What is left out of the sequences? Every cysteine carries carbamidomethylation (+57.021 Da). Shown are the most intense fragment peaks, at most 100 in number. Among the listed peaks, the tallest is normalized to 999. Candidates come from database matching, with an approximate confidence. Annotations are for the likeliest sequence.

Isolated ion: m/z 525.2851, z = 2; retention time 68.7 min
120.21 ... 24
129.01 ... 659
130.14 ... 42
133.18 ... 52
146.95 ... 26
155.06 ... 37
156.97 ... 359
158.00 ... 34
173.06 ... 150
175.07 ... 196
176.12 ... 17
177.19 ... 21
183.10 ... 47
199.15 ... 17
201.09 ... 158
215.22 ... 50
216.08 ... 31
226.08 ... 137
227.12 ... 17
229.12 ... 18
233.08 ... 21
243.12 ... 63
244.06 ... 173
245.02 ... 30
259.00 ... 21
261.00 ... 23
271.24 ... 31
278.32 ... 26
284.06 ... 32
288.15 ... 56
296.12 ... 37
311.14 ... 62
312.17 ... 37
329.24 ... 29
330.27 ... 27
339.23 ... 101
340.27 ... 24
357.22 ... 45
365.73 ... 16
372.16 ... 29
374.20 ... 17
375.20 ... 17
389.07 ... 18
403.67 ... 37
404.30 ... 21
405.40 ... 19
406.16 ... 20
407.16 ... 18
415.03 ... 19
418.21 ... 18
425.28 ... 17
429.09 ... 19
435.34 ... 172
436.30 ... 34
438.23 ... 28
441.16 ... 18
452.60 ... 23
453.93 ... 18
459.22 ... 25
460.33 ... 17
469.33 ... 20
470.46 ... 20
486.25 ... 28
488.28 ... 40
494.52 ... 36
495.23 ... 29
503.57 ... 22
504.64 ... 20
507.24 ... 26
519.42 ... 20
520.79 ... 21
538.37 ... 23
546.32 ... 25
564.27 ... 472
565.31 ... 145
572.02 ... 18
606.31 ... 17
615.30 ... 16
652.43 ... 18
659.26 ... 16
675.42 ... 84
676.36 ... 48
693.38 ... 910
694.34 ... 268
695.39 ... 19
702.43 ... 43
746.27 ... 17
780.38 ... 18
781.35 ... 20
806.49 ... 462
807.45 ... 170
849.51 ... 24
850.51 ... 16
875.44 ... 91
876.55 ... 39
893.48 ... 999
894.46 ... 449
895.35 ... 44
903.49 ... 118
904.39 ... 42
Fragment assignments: y1 = 175.07; y2 = 288.15; y3 = 435.34; y4 = 564.27; y5 = 693.38; y6 = 806.49; y7 = 893.48; b1 = 156.97; b2 = 244.06; b3 = 357.22; b4 = 486.25; b7 = 875.44; y2-NH3 = 271.24; y4-H2O = 546.32; b2-H2O = 226.08; b3-H2O = 339.23; a1 = 129.01; a3 = 329.24; y3+i = 436.30; y4+i = 565.31; y5+i = 694.34; y6+i = 807.45; b7+i = 876.55; y7+i = 894.46
Best match: [Carbamyl]-LSLEEFIR
Probability correct: 0.85
Molecular formula: C47H76N12O15
Theoretical neutral mass: 1048.5553 Da
Mass error: +0.3 ppm
Intensity explained: 71%
Neutral mass: 1048.556 Da
Order taken from the database: none

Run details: The sample was taken from Mus musculus. Protein digestion was performed with trypsin. Measured on Orbitrap Fusion ETD (HCD). Expect fragment mass errors of up to 0.5 m/z.